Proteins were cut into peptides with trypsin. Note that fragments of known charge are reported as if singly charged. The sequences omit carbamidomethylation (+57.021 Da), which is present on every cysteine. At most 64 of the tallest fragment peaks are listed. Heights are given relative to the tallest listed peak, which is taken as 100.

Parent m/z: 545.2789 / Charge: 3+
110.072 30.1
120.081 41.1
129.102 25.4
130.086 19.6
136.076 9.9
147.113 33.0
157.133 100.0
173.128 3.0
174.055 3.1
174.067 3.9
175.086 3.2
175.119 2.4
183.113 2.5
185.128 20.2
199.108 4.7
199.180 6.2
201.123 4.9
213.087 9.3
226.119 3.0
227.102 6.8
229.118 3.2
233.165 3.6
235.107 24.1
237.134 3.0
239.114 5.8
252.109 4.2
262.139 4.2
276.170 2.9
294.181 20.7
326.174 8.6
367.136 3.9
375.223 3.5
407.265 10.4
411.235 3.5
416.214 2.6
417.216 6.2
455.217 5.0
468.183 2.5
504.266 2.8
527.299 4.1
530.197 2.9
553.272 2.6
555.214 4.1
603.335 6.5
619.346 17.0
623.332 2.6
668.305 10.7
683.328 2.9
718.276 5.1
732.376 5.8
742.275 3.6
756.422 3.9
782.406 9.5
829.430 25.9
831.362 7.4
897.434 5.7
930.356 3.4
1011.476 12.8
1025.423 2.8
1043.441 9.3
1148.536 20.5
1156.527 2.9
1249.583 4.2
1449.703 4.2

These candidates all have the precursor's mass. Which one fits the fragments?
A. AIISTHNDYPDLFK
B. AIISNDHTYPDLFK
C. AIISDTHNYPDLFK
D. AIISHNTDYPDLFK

The answer is A.

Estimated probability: 99%
Fragment assignments: 157.133 a2, 120.081 imm(F), 147.113 y1, 110.072 imm(H), 129.102 y1-H2O, 294.181 y2, 1148.536 y9, 185.128 b2, 130.086 y1-NH3, 619.346 y5, 1011.476 y8, 407.265 y3, 136.076 imm(Y), 782.406 y6, 213.087 int. PD, 326.174 int. PDL, 239.114 int. TH, 897.434 y7, 201.123 int. IS, 252.109 int. HN, 1249.583 y10, 1449.703 y12, 367.136 int. HND, 229.118 int. DL, 173.128 int. IS-CO, 530.197 int. HNDY, 276.170 y2-H2O, 183.113 int. IS-H2O, 468.183 int. THND